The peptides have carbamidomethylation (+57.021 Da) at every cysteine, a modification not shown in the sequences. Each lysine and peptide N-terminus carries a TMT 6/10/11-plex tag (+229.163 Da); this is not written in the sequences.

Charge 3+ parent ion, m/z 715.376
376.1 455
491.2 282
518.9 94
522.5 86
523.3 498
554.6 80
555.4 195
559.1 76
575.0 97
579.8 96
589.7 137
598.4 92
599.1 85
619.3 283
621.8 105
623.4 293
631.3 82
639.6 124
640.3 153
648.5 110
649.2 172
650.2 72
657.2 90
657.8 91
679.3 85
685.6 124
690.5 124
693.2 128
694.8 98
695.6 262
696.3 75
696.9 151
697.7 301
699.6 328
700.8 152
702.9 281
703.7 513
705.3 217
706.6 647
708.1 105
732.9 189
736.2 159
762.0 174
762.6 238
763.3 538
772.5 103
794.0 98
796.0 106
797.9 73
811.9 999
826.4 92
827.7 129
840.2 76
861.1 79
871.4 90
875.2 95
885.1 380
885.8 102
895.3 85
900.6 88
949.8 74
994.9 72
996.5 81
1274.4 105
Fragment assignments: -
Peptide call: no reliable match
Measured neutral mass: 2143.106 Da

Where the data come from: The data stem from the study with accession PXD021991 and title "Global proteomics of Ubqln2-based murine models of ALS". The study's record names Homo sapiens and Mus musculus. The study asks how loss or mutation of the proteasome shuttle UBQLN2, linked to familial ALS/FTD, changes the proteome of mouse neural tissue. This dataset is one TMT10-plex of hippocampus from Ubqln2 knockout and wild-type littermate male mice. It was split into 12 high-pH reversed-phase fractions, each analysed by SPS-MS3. Proteins were subjected to digestion with trypsin. Fragmentation by CID. Fragments were measured at unit resolution, so match them within 0.5 m/z.